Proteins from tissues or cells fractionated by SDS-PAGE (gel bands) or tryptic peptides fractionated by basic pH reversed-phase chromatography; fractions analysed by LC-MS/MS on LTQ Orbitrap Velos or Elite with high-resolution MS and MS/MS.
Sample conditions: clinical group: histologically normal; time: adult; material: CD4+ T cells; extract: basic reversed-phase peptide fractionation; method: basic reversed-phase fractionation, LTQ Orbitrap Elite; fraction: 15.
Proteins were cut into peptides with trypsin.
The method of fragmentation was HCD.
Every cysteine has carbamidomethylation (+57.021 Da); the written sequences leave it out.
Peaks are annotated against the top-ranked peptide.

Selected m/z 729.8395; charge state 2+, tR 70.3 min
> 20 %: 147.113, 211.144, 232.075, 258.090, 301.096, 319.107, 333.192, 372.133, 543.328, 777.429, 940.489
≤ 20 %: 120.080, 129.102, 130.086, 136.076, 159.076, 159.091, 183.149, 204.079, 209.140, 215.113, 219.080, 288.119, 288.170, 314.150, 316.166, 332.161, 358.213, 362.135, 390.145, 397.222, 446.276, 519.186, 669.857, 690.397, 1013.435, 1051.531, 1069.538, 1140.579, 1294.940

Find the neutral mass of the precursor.
Neutral mass: 1457.664 Da; formula: (m/z − 1.00728) × 2.

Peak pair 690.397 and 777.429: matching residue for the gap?
It works out to 87.032, which fits serine (S) (residue mass 87.032).

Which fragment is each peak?
147.113 -> y1 +K, 333.192 -> y2 +W, 446.276 -> y3 +I, 543.328 -> y4 +P, 690.397 -> y5 +F, 777.429 -> y6 +S, 940.489 -> y7 +Y, 1069.538 -> y8 +E, 1140.579 -> y9 +A, 232.075 -> b2 +[Carbamyl]-GM, 319.107 -> b3 +S, 390.145 -> b4 +A, 519.186 -> b5 +E, 129.102 -> y1-H2O, 130.086 -> y1-NH3, 316.166 -> y2-NH3, 1051.531 -> y8-H2O, 301.096 -> b3-H2O, 372.133 -> b4-H2O, 204.079 -> a2, 159.076 -> int. SA, 183.149 -> int. PI-CO, 211.144 -> int. PI, 219.080 -> int. MS, 288.119 -> int. SAE, 314.150 -> int. SFP-H2O, 332.161 -> int. SFP, 358.213 -> int. FPI, 397.222 -> int. PIW, 120.080 -> immonium F, 136.076 -> immonium Y, 159.091 -> immonium W

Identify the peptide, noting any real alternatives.
* [Carbamyl]-GMSAEYSFPIWK [almost certain]

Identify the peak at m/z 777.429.
m/z 777.429 is assigned as y6, that is, the last 6 residues (SFPIWK), charge 1+.

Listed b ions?
b2, b3, b4 and b5.

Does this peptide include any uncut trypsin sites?
No.